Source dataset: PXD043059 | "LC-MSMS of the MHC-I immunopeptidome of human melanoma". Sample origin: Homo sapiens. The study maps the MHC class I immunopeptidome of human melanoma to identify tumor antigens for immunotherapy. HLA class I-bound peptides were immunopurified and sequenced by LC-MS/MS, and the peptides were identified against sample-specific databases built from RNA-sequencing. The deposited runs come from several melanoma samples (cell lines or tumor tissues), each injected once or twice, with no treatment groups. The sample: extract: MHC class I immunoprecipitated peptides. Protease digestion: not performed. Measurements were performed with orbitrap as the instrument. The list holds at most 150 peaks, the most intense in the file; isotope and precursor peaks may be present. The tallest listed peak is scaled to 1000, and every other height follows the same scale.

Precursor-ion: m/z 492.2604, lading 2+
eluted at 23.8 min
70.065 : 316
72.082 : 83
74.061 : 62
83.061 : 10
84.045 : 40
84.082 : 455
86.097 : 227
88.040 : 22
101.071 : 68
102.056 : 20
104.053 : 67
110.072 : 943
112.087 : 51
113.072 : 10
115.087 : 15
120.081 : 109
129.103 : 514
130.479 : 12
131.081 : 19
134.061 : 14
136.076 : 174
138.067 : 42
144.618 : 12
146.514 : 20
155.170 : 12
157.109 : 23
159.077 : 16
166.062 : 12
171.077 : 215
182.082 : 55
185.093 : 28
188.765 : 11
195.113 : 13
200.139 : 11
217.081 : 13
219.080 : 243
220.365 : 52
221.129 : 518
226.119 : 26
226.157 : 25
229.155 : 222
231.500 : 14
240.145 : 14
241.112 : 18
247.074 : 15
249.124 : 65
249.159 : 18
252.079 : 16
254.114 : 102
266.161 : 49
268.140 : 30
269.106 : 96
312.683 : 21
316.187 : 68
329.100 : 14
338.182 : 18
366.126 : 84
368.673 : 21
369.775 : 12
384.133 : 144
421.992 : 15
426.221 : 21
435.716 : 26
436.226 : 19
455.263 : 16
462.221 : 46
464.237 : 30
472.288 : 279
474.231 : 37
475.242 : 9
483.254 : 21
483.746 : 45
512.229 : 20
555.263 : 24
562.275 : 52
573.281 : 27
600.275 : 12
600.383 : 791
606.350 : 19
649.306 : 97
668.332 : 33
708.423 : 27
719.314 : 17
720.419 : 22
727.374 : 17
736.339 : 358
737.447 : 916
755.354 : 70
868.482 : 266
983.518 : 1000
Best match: DMHKRSPL (99%)
Backbone bonds with an ion: 6 of 7
Neutral mass: 982.506 Da
Stretches of unproven order: P7-L8
Peak labels:
229.155 y2
316.187 y3
472.288 y4
600.383 y5
737.447 y6
868.482 y7
247.074 b2
384.133 b3
512.229 b4
668.332 b5
755.354 b6
455.263 y4-NH3
720.419 y6-NH3
366.126 b3-H2O
88.040 a1
219.080 a2
483.254 parent-H2O(2+)
483.746 parent-NH3(2+)
185.093 int SP
241.112 int MH-CO
266.161 int HK
269.106 int MH
70.065 imm P
84.082 imm K-NH3
86.097 imm L/I
104.053 imm M
110.072 imm H
112.087 imm R-NH3